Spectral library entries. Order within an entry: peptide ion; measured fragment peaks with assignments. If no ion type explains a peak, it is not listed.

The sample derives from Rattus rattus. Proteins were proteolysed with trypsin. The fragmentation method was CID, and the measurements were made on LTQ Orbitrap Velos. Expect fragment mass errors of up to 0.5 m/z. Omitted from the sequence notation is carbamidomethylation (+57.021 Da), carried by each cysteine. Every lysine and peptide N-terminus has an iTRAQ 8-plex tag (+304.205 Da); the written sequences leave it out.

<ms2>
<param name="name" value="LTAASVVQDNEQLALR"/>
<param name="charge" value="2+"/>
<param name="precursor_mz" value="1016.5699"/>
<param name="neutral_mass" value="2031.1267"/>
<m_z>1614.85 843.59 1185.67 1727.95 1615.81 1728.93 1371.77 1186.69 829.65 1442.83 418.38 844.59 1513.81 661.52 1372.74 1189.72 1086.66 1443.79 946.71 730.54 1284.74 1514.84 590.43 748.58 958.60 847.64 1190.73 501.38 1087.65 1069.65 572.41 830.62 600.44 519.37</m_z>
<height>1.00 0.93 0.79 0.66 0.64 0.58 0.56 0.50 0.47 0.46 0.46 0.42 0.41 0.39 0.39 0.38 0.37 0.37 0.33 0.32 0.31 0.28 0.27 0.27 0.25 0.22 0.20 0.20 0.20 0.18 0.18 0.17 0.15 0.14</height>
<annotation>"y15" "y7" "y10" "b14-NH3" "y15 isotope" "b14-NH3 isotope" "y12" "y10 isotope" "b6-H2O" "y13" "b1" "y7 isotope" "y14" "b4" "y12 isotope" "b9" "y9" "y13 isotope" "b7" "b5-H2O" "y11" "y14 isotope" "b3" "b5" "y8" "b6" "b9 isotope" "b2-H2O" "y9 isotope" "y9-NH3" "b3-H2O" "b6-H2O isotope" "y5" "b2"</annotation>
</ms2>
Certainty: secure, 99%

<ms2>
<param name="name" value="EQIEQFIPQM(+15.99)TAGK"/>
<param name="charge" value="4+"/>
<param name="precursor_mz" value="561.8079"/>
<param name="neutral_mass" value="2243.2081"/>
<m_z>526.89 508.36 596.74 579.51 932.64 583.48 675.46 656.95 1079.63 451.31 647.87 804.52 434.23 720.88 338.38</m_z>
<height>1.00 0.74 0.66 0.57 0.42 0.40 0.35 0.30 0.28 0.27 0.19 0.18 0.18 0.15 0.12</height>
<annotation>"y7^2+" "y2" "b7^2+" "y3" "b5" "y8^2+" "b3" "y9^2+" "b6" "y1" "y9-H2O^2+" "b4" "b1" "y10^2+" "b3^2+"</annotation>
</ms2>
Certainty: secure, 99%

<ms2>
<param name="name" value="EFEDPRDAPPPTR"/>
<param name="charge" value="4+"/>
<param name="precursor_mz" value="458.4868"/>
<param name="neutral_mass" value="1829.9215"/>
<m_z>503.93 632.95 434.31 373.30 470.30 699.64 561.47 625.95 681.51 581.34 466.76 284.31 623.95 413.15 567.34 374.36 825.49 471.35 597.40 435.40 235.80</m_z>
<height>1.00 0.88 0.60 0.52 0.36 0.27 0.25 0.22 0.18 0.13 0.12 0.11 0.09 0.09 0.08 0.07 0.07 0.07 0.06 0.06 0.03</height>
<annotation>"y9^2+" "b8^2+" "b1" "y3" "y4" "y12^2+" "y10^2+" "y11^2+" "b9^2+" "b2" "y12^3+" "y5^2+" "b8-H2O^2+" "b4^2+" "y5" "y3 isotope" "b4" "y4 isotope" "b7^2+" "b1 isotope" "y4^2+"</annotation>
</ms2>
Certainty: secure, 99%

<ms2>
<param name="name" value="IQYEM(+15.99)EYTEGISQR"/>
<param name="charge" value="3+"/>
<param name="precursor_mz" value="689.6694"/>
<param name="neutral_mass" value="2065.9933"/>
<m_z>390.32 783.15 560.35 839.70 790.49 546.41 418.39 1114.57 774.11 838.51 745.36 503.35 883.19 561.35 709.40 1277.57 825.68 1115.56 639.24 791.51 754.62 1278.57 985.55 953.52 303.28 547.35</m_z>
<height>1.00 0.91 0.82 0.72 0.47 0.39 0.38 0.35 0.30 0.30 0.29 0.21 0.21 0.20 0.19 0.19 0.18 0.16 0.15 0.15 0.14 0.13 0.12 0.11 0.11 0.10</height>
<annotation>"y3 or a1" "b10^2+" "y5" "b11^2+" "y7" "b2" "b1" "b6" "b10-H2O^2+" "b4" "b9-H2O^2+" "y4" "b12^2+" "y5 isotope" "b3" "b7" "y13^2+" "b6 isotope" "b7^2+" "y7 isotope" "b9^2+" "b7 isotope" "b5" "y8" "y2" "b2 isotope"</annotation>
</ms2>
Certainty: secure, 99%